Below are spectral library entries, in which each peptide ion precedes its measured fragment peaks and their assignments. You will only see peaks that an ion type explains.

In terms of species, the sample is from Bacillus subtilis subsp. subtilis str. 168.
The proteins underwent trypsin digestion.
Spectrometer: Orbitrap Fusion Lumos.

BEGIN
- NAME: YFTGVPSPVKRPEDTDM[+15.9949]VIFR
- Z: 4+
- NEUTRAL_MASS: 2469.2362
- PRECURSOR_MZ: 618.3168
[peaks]
[120.08, 10%] Imm-F
[129.10, 2%] internal GV-CO
[136.08, 43%] Imm-Y
[157.10, 2%] internal GV
[159.08, 3%] internal TG
[185.09, 2%] internal PS
[249.12, 2%] internal FT
[258.14, 4%] internal TGV
[283.14, 58%] a2
[311.14, 26%] b2
[322.19, 2%] y2
[405.21, 2%] internal FTGV
[412.19, 4%] b3
[435.27, 6%] y3
[534.34, 3%] y4
[550.26, 2%] b5-H2O
[568.28, 2%] b5
[573.63, 12%] y14 3+
[602.65, 2%] y15 3+
[613.81, 56%] prec-H2O 4+
[614.06, 62%] prec-NH3 4+
[635.00, 33%] y16 3+
[668.02, 2%] y17 3+
[668.35, 4%] y17 3+ isotope
[687.03, 13%] y18 3+
[720.71, 100%] y19 3+
[761.89, 4%] y12 2+
[769.73, 14%] y20 3+
[827.95, 5%] y14-CH4SO 2+
[859.95, 10%] y14 2+
[860.45, 12%] y14 2+ isotope
[903.46, 4%] y15 2+
[919.99, 11%] y16-CH4SO 2+
[951.99, 30%] y16 2+
[1030.04, 2%] y18 2+
END
Confidence in the match: high

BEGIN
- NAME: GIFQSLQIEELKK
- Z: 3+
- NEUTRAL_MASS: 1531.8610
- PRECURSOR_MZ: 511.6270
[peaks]
[120.08, 37%] Imm-F
[129.10, 9%] y1-H2O
[143.12, 84%] a2
[171.11, 20%] b2
[275.21, 8%] y2
[276.13, 19%] internal FQ
[454.93, 29%] y11 3+
[505.62, 11%] prec-H2O 3+
[517.33, 15%] y4
[544.32, 20%] y9 2+
[599.84, 10%] y10-NH3 2+
[600.34, 14%] y10-NH3 2+ isotope
[608.35, 25%] y10 2+
[646.38, 10%] y5
[681.89, 100%] y11 2+
[1087.64, 28%] y9
END
Confidence in the match: high